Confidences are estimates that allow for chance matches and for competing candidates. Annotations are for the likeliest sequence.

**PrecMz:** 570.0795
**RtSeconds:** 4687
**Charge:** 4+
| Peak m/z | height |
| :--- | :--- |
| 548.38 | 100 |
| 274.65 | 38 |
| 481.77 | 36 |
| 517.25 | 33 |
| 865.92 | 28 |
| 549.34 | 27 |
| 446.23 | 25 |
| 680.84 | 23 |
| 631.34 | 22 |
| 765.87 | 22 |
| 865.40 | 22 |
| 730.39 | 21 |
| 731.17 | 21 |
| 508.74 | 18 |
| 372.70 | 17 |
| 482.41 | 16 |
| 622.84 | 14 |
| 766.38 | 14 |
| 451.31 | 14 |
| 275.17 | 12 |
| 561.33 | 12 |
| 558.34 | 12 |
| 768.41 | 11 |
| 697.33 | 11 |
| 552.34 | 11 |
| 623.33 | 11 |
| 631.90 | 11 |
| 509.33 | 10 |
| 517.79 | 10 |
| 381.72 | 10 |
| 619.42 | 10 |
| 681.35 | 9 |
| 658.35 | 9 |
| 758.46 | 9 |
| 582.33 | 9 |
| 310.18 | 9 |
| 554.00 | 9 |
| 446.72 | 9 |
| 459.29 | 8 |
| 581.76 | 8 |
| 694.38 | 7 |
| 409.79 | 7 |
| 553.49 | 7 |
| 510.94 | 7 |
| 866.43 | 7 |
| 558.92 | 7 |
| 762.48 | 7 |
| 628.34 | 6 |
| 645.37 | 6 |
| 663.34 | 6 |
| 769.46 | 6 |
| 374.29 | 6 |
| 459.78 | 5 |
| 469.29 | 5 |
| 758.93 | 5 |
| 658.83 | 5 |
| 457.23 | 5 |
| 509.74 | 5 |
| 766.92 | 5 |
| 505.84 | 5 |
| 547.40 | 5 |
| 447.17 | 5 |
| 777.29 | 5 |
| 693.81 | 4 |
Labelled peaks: y1 = 451.31, y2 = 548.38, y2²⁺ = 274.65, y3 = 619.42, y4²⁺ = 374.29, y5²⁺ = 409.79, y10²⁺ = 658.35, y12²⁺ = 758.46, b4 = 663.34, b5 = 762.48, b7²⁺ = 481.77, b8²⁺ = 517.25, b9²⁺ = 581.76, b10²⁺ = 631.34, b11²⁺ = 680.84, b13²⁺ = 765.87, b15²⁺ = 865.40, b4-H2O = 645.37, y8²⁺ or b3-H2O = 558.34, b12²⁺ or y4-NH3 = 730.39, y2 M+1 = 549.34
Proposed peptide: [TMTpro]-AAESVEAAEVVVAQAPK[TMTpro]
Assignment confidence: high
Modified residues: a TMTpro tag on the N-terminus and a TMTpro tag on K17; Explained intensity: 51%; Bonds covered: 12 of 16; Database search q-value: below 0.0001; Taxon: Streptomyces formicae; Order not shown by the fragments: A1-S4, E6-A7

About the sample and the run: Sample: Streptomyces formicae. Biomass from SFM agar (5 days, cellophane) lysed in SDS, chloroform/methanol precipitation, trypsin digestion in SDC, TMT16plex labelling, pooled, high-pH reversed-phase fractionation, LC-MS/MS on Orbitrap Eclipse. Sample conditions: material: whole-cell biomass; medium: SFM agar; time: 5 days growth. Cleaved with trypsin. Instrument = Orbitrap Eclipse; fragmentation = CID. The fragment scans are low resolution (about ±0.5 m/z).